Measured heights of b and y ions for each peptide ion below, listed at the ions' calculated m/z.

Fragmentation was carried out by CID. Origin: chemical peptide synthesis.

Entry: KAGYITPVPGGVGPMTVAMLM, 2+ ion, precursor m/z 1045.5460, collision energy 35
[
420.224(1%) <b4>
465.220(2%) <y4>
533.308(23%) <b5>
564.288(3%) <y5>
599.335(1%) <b13^2>
634.356(24%) <b6>
647.861(2%) <b14^2>
665.336(3%) <y6>
713.382(1%) <b15^2>
731.409(1%) <b7>
763.905(2%) <b16^2>
796.377(8%) <y7>
813.440(7%) <b17^2>
830.477(97%) <b8>
848.958(19%) <b18^2>
893.429(8%) <y8>
914.478(49%) <b19^2>
927.530(4%) <b9>
950.451(12%) <y9>
971.020(72%) <b20^2>
984.551(4%) <b10>
1106.541(2%) <y11>
1140.641(26%) <b12>
1163.562(3%) <y12>
1197.663(7%) <b13>
1260.615(100%) <y13>
1425.756(7%) <b15>
1456.736(24%) <y15>
1526.804(6%) <b16>
1557.784(13%) <y16>
1625.872(12%) <b17>
1670.868(2%) <y17>
1696.909(4%) <b18>
1890.953(1%) <y19>
]

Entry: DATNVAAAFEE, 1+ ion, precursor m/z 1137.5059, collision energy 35
[
501.230(4%) <b5>
566.246(6%) <y5>
572.267(7%) <b6>
637.283(12%) <y6>
643.305(19%) <b7>
714.342(58%) <b8>
736.351(3%) <y7>
850.394(3%) <y8>
861.410(100%) <b9>
951.442(3%) <y9>
990.453(83%) <b10>
]

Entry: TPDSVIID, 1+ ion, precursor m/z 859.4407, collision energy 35
[
314.135(3%) <b3>
401.167(8%) <b4>
459.281(2%) <y4>
500.235(43%) <b5>
546.313(2%) <y5>
613.319(97%) <b6>
661.340(1%) <y6>
726.403(100%) <b7>
758.393(3%) <y7>
]

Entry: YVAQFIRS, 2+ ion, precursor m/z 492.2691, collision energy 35
[
262.151(10%) <y2>
263.139(30%) <b2>
334.176(7%) <b3>
375.235(9%) <y3>
410.737(1%) <y7^2>
439.748(27%) <b7^2>
462.235(7%) <b4>
522.303(21%) <y4>
609.303(5%) <b5>
650.362(15%) <y5>
721.399(100%) <y6>
722.387(43%) <b6>
820.468(2%) <y7>
878.488(1%) <b7>
]

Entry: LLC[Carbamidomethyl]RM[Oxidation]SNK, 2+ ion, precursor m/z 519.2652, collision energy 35
[
227.175(40%) <b2>
389.191(20%) <b6^2>
406.181(80%) <y6^2>
446.212(20%) <b7^2>
462.723(100%) <y7^2>
495.223(40%) <y4>
651.324(40%) <y5>
777.375(40%) <b6>
811.355(80%) <y6>
891.418(100%) <b7>
]

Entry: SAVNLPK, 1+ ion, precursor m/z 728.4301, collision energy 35
[
244.166(33%) <y2>
258.145(6%) <b3>
357.250(16%) <y3>
372.188(26%) <b4>
471.293(25%) <y4>
485.272(100%) <b5>
570.361(14%) <y5>
582.325(7%) <b6>
641.398(2%) <y6>
]

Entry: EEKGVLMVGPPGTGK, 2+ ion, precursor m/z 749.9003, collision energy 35
[
459.256(8%) <y5>
543.277(16%) <b5>
556.309(40%) <y6>
556.810(8%) <y12^2>
613.330(100%) <y7>
620.858(52%) <y13^2>
656.361(12%) <b6>
676.848(12%) <b14^2>
685.379(36%) <y14^2>
712.399(40%) <y8>
787.402(8%) <b7>
843.439(52%) <y9>
886.470(20%) <b8>
943.492(20%) <b9>
956.523(60%) <y10>
1055.592(8%) <y11>
1112.613(36%) <y12>
1352.688(8%) <b14>
]

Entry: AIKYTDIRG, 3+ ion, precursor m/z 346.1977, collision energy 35
[
157.115(16%) <b3^2>
185.128(7%) <b2>
230.629(1%) <y4^2>
232.140(2%) <y2>
289.171(3%) <b5^2>
426.732(100%) <y7^2>
460.251(8%) <y4>
483.274(12%) <y8^2>
724.362(2%) <y6>
]